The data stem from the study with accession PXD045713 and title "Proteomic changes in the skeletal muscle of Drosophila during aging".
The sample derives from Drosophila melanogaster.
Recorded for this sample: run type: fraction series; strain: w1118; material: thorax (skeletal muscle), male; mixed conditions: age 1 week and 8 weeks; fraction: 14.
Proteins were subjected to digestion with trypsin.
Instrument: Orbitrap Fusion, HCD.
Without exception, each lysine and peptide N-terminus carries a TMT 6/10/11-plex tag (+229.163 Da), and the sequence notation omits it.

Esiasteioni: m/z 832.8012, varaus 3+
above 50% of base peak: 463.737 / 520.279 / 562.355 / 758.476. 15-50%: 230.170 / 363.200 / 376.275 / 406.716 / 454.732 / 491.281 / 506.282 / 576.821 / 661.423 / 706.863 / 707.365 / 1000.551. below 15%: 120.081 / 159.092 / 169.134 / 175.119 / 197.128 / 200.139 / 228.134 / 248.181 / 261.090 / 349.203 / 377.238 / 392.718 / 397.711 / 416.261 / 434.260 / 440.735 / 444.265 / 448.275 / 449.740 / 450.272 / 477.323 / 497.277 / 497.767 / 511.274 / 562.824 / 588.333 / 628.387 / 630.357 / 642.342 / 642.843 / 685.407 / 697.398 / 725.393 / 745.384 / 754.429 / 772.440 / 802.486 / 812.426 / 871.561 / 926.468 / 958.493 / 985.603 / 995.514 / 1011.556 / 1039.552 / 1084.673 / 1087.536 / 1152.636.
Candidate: FGGPHSNILMEVNLPVWK
Reliability: near certain, 99%
Next best: none
Chemical formula: C111[13C]8H184N26[15N]2O28S
Monoisotopic mass: 2495.3765 Da
Matched intensity: 80%
Bonds covered: 17 of 17
Order not shown by the fragments: none
Assignments: [(376.275, "y1"), (562.355, "y2"), (661.423, "y3"), (758.476, "y4"), (871.561, "y5"), (985.603, "y6"), (1084.673, "y7"), (377.238, "b1"), (434.260, "b2"), (491.281, "b3"), (588.333, "b4"), (725.393, "b5"), (363.200, "b5++"), (812.426, "b6"), (406.716, "b6++"), (926.468, "b7"), (463.737, "b7++"), (1039.552, "b8"), (520.279, "b8++"), (1152.636, "b9"), (576.821, "b9++"), (642.342, "b10++"), (706.863, "b11++"), (397.711, "b6-H2O++"), (454.732, "b7-H2O++"), (511.274, "b8-H2O++"), (697.398, "a5"), (1011.556, "a8"), (169.134, "internal-PV-CO"), (197.128, "internal-PV"), (200.139, "internal-NI-CO"), (228.134, "internal-NI"), (261.090, "internal-ME"), (120.081, "F immonium"), (159.092, "W immonium"), (230.170, "whole tag"), (642.843, "b10++ iso1"), (707.365, "b11++ iso1")]